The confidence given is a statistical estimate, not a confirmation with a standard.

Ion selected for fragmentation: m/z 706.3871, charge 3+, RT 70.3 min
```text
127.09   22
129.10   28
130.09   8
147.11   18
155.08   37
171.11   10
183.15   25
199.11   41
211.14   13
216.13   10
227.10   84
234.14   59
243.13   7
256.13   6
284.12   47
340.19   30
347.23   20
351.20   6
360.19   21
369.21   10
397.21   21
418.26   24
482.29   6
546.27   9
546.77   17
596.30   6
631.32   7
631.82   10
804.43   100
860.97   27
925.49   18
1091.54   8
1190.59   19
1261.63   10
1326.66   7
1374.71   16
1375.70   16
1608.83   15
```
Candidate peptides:
- LGPEIPLAMDRFPYVALSK | near certain
Modifications: none
Calculated monoisotopic mass: 2116.1391 Da
Mass error: +0.2 ppm
Explained intensity: 55%
From protein: Alkaline phosphatase, placental type (ALPP, P05187)
Protein positions: 85-103
Protein's organism: Homo sapiens
Neutral mass: 2116.139 Da
Residues the ladder does not order: L1-G2, P6-A8, M9-V15
Peak assignments:
  129.10 y_1-H2O
  130.09 y_1-NH3
  147.11 y_1
  171.11 b_2
  216.13 y_2-H2O
  234.14 y_2
  284.12 internal-GPE
  340.19 internal-PEI
  347.23 y_3
  360.19 internal-PYV
  369.21 a_4
  397.21 b_4
  418.26 y_4
  804.43 y_14 2+
  860.97 y_15 2+
  925.49 y_16 2+
  1326.66 y_11

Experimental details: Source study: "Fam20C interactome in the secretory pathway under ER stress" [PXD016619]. The analysed material came from Homo sapiens. Experimental condition: strain: HepG2; material: cells; genotype: FLAG-tagged Fam20C overexpression; extract: anti-FLAG immunoprecipitation, in-gel digest. Cleavage enzyme: trypsin. Data were collected with HCD fragmentation on Q Exactive.